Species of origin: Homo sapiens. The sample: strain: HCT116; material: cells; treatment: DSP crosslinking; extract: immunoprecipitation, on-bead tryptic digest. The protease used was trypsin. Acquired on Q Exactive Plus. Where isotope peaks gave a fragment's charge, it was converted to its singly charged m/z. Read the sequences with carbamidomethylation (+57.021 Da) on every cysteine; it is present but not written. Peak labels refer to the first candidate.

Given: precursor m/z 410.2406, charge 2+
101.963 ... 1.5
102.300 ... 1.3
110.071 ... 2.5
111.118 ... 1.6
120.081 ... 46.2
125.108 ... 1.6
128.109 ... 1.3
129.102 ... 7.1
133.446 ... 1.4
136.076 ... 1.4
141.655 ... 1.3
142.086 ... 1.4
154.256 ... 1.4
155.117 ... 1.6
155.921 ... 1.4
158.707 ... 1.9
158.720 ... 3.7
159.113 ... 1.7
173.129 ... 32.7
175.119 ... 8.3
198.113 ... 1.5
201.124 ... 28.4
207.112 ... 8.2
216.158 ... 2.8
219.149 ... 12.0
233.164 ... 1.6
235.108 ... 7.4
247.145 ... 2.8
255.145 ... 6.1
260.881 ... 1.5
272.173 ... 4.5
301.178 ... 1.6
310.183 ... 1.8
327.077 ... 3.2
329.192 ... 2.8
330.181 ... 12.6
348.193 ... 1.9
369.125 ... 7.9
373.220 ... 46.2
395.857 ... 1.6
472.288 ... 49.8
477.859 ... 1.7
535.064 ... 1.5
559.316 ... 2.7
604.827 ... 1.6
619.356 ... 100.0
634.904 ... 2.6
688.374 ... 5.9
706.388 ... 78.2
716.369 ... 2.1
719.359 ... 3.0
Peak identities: 619.356 y5; 706.388 y6; 472.288 y4; 120.081 immonium F; 373.220 y3; 173.129 a2; 201.124 b2; 330.181 b3-H2O; 219.149 internal-FV-CO; 175.119 y1; 207.112 internal-SF-CO; 235.108 internal-SF; 255.145 y2-NH3; 688.374 y6-H2O; 272.173 y2; 247.145 internal-FV; 348.193 b3; 310.183 y5^2; 301.178 y5-H2O^2
Candidates, best first:
1) LSFVTPR	0.99
PTMs: none | Molecular formula: C38H62N10O10 | Theoretical neutral mass: 818.4650 Da | Precursor mass error: +2.0 ppm | Bonds covered: 6 of 6 | Taxon: Homo sapiens